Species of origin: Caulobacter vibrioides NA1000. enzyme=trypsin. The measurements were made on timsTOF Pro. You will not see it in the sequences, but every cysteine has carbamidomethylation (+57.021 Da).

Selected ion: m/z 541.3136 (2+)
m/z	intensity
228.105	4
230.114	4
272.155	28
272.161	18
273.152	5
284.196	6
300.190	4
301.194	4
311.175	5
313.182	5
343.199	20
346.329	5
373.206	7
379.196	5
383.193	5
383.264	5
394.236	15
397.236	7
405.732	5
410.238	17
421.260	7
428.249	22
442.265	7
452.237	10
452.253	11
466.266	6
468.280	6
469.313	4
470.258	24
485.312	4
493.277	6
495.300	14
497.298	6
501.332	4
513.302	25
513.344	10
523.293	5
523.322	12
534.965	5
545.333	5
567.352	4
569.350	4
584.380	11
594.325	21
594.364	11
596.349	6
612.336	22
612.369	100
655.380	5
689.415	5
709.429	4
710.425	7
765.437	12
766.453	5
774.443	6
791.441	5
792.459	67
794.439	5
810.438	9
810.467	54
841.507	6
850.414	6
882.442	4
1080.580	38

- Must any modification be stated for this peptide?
  The answer is no.

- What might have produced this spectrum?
  VVTQLAPTPVG
Est. probability: 0.99
Other contenders: none close

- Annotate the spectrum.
  612.369,b6
792.459,b8-H2O
810.467,b8
470.258,y5
428.249,b4
343.199,int TQL
272.161,y3
410.238,b4-H2O
523.322,b5-H2O
452.253,y5-H2O
594.364,b6-H2O
442.265,int VTQL
373.206,y4
230.114,int TQ
300.190,b3